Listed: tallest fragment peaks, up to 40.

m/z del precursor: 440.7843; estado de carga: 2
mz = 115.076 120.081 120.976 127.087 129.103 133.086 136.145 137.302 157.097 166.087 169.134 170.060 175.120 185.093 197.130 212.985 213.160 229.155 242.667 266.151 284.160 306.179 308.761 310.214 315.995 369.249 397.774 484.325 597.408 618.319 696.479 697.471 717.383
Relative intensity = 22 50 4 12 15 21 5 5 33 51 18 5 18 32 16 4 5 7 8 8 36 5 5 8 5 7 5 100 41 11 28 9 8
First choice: SPVLPVLR [secure]
PTMs: none
Monoisotopic mass: 879.5542 Da
Cleavages seen: 4 of 7
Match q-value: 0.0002
Protein's organism: Marchantia polymorpha
Observed mass: 879.554 Da
Residues the ladder does not order: S1-P2, P5-L7
Labelled peaks:
157.097 a2+
169.134 PV-CO internal
175.120 y1+
185.093 b2+
197.130 PV internal
213.160 VL internal
242.667 y4++
266.151 b3-H2O+
284.160 b3+
310.214 PVL internal
484.325 y4+
597.408 y5+
696.479 y6+

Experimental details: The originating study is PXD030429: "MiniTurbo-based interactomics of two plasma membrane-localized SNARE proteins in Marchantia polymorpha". Sample from Marchantia polymorpha. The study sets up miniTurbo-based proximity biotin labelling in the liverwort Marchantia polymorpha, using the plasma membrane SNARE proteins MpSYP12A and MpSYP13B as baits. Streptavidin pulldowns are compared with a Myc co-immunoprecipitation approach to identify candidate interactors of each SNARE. Proteins were digested with trypsin. Instrument: Q Exactive (fragmentation by HCD).